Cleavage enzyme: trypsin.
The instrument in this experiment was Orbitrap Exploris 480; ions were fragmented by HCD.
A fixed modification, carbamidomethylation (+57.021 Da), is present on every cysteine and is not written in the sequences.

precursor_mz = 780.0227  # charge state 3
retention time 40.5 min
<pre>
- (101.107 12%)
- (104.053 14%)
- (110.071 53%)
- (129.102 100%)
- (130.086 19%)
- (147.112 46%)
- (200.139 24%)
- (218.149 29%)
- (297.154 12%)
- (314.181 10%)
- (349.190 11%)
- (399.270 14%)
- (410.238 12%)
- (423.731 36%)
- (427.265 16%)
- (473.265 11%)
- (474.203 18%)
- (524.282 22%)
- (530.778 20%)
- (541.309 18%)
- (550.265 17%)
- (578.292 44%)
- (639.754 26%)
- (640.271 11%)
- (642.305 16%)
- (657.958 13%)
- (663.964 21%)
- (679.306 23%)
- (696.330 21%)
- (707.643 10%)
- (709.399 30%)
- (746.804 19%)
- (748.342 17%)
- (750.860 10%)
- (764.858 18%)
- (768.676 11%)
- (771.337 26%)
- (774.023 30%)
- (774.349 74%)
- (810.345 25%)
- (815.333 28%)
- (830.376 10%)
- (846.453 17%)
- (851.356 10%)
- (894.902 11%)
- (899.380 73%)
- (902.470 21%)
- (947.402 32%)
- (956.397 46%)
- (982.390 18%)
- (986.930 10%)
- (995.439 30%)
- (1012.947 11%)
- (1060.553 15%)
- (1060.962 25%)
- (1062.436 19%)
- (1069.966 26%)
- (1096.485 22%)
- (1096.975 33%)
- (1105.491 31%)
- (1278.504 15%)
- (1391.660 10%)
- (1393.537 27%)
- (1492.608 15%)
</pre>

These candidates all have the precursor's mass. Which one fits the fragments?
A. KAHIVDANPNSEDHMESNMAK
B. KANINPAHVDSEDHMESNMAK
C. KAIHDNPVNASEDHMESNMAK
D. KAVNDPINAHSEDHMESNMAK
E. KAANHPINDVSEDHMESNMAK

Best fit: B

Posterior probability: 0.99
Peaks accounted for: 129.10 y1-H2O, 774.35 prec-NH3+++, 899.38 y16++, 110.07 immonium H, 956.40 y17++, 147.11 y1, 423.73 b8++, 1096.98 y20-NH3++, 947.40 y8, 1105.49 y20++, 774.02 prec-H2O+++, 995.44 b18++, 709.40 b7, 218.15 y2, 815.33 y14++, 1393.54 y12, 1069.97 y19++, 639.75 y11++, 1060.96 b19++, 810.35 y7, 200.14 b2, 679.31 y6, 1096.49 b20++, 524.28 b5-NH3, 696.33 b13++, 530.78 b10++, 130.09 y1-NH3, 746.80 y13++, 1062.44 y9, 541.31 b5, 764.86 b14++, 474.20 y8++, 846.45 b8, 550.27 y5, 427.27 b4, 1060.55 b10, 1492.61 y13, 1278.50 y11, 399.27 a4, 104.05 immonium M, 297.15 b3-NH3, 101.11 a1, 410.24 b4-NH3, 1012.95 y18++, 349.19 y3, 894.90 b16++, 473.27 b9++, 830.38 b15++, 986.93 b18-NH3++, 314.18 b3, 1391.66 b13